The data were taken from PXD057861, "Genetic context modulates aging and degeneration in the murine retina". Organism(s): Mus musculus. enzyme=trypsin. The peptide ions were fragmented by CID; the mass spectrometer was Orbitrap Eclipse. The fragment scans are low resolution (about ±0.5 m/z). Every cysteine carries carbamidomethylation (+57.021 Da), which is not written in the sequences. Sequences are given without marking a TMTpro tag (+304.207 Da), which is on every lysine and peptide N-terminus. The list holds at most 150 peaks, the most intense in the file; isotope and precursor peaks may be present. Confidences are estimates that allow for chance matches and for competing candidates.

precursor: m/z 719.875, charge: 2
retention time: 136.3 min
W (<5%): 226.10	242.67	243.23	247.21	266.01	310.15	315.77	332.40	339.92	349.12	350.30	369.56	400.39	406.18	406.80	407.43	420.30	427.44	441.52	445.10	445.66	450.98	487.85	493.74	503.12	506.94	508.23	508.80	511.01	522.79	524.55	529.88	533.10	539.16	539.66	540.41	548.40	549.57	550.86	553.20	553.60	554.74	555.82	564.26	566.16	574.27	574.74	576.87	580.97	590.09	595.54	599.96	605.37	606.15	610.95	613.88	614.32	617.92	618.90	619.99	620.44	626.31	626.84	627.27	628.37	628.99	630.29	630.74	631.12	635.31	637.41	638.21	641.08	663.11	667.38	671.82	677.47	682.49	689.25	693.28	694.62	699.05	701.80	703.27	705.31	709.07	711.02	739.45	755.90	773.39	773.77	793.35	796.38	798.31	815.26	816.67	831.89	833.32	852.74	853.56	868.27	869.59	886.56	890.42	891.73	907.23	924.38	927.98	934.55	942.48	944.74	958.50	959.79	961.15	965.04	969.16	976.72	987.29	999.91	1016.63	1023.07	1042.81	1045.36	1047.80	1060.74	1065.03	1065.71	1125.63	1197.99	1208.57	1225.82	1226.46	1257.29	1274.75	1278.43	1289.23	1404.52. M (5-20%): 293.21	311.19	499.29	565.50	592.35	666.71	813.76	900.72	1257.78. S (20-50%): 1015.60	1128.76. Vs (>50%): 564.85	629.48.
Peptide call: TFIFSDLEY - almost certain, 99%
Calculated monoisotopic mass: 1437.7352 Da; Explained intensity: 27%; Cleavages seen: 7 of 8; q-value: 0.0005; Precursor neutral mass: 1437.735 Da; Peptide ends: one end was not made by the enzyme; Stretches of unproven order: T1-F2
Peak identities:
1015.60 → b6
1128.76 → b7
666.71 → b3
813.76 → b4
311.19 → y2
293.21 → y2-18
900.72 → b5
1257.78 → b8
553.60 → b2
711.02 → prec-18(2+)
773.39 → y6
554.74 → b2 13C
1016.63 → b6 13C